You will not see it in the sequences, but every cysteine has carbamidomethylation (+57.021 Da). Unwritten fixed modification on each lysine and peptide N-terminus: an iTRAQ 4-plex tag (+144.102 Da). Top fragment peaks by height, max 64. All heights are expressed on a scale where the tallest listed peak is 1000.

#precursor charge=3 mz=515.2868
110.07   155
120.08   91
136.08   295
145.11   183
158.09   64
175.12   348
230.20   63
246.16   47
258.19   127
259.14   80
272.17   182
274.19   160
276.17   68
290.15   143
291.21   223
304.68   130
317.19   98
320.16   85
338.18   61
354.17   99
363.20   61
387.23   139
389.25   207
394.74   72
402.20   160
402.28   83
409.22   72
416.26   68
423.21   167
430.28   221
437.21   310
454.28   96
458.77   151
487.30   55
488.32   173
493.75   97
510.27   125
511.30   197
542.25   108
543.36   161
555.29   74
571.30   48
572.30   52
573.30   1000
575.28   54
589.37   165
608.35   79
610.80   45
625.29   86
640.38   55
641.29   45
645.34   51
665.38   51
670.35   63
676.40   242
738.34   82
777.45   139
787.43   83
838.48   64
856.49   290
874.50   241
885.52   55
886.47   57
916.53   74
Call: LEEGPPTSTVLTR [99%]
Modifications: only the fixed ones
Calculated monoisotopic mass: 1542.8375 Da
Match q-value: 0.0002
From protein: Pyruvate dehydrogenase E1 component subunit alpha, testis-specific form, mitochondrial (Pdha2, P35487)
Protein positions: 47-59
Species: Mus musculus
Residues whose order the peaks leave open: E3-G4
Peak labels:
  175.12 y_1
  276.17 y_2
  389.25 y_3
  488.32 y_4
  589.37 y_5
  676.40 y_6
  777.45 y_7
  874.50 y_8
  258.19 b_1
  387.23 b_2
  573.30 b_4
  670.35 b_5
  158.09 y_1-NH3
  259.14 y_2-NH3
  856.49 y_8-H2O
  555.29 b_4-H2O
  230.20 a_1
  145.11 cleaved tag

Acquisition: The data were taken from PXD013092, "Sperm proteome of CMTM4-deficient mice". The analysed material came from Mus musculus. Experimental condition: material: sperm; itraq mix: Cmtm4 knockout and wild type. Digestion protease: trypsin. Instrument | Q Exactive.